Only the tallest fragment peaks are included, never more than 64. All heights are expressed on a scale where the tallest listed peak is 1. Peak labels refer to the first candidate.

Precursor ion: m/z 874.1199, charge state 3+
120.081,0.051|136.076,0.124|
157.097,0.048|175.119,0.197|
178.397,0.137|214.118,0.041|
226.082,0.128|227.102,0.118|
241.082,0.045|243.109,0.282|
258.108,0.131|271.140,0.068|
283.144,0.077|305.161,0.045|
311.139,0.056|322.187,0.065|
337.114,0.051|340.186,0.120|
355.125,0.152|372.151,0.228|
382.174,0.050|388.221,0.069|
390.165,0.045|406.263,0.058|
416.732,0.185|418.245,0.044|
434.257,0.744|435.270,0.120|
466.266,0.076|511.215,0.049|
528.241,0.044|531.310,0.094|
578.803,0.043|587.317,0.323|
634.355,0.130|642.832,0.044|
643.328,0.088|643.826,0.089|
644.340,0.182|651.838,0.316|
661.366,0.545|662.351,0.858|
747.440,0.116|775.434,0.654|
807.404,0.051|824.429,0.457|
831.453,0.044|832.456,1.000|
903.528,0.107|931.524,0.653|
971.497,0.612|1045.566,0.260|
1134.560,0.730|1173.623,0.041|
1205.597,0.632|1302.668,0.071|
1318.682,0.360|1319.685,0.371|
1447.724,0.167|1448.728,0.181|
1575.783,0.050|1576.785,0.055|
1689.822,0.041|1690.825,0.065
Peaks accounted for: 175.119 is y1; 322.187 is y2; 435.270 is y3; 661.366 is y5; 824.429 is y6; 971.497 is y7; 1134.560 is y8; 1205.597 is y9; 1318.682 is y10; 1447.724 is y11; 1575.783 is y12; 1689.822 is y13; 434.257 is b1; 531.310 is b2; 662.351 is b3; 775.434 is b4; 832.456 is b5; 931.524 is b6; 1045.566 is b7; 1173.623 is b8; 1302.668 is b9; 305.161 is y2-17; 418.245 is y3-17; 807.404 is y6-17; 644.340 is b3-18; 406.263 is a1; 634.355 is a3; 747.440 is a4; 903.528 is a6; 157.097 is internal GV; 214.118 is internal VN; 227.102 is internal PE; 243.109 is internal NQ; 258.108 is internal QE; 271.140 is internal GVN; 283.144 is internal YF-28; 311.139 is internal YF; 340.186 is internal PEL; 372.151 is internal NQE; 382.174 is internal AYF; 390.165 is internal YPE; 120.081 is Imm-F; 136.076 is Imm-Y; 1319.685 is y10 iso1; 1448.728 is y11 iso1; 1576.785 is y12 iso1; 1690.825 is y13 iso1
Proposed peptide: (tmtpro)-EPMIGVNQELAYFYPELFR - 0.99
Modifications: a TMTpro tag on the N-terminus | Chemical formula: C117[13C]7H183N25[15N]2O33S | Bond coverage: 17 of 18 | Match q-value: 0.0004 | Protein: Alpha-S1-casein (CSN1S1, P02662) | Protein positions: 148-166 | Residues whose order the peaks leave open: P15-E16

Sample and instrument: The sample was prepared from Saccharomyces cerevisiae. Recorded for this sample: strain: W303; material: cells; genotype: wild type; medium: YEPD (yeast extract, peptone, glucose); method: TMT isobaric labelling. The proteins were cleaved with trypsin. Fragmentation | HCD.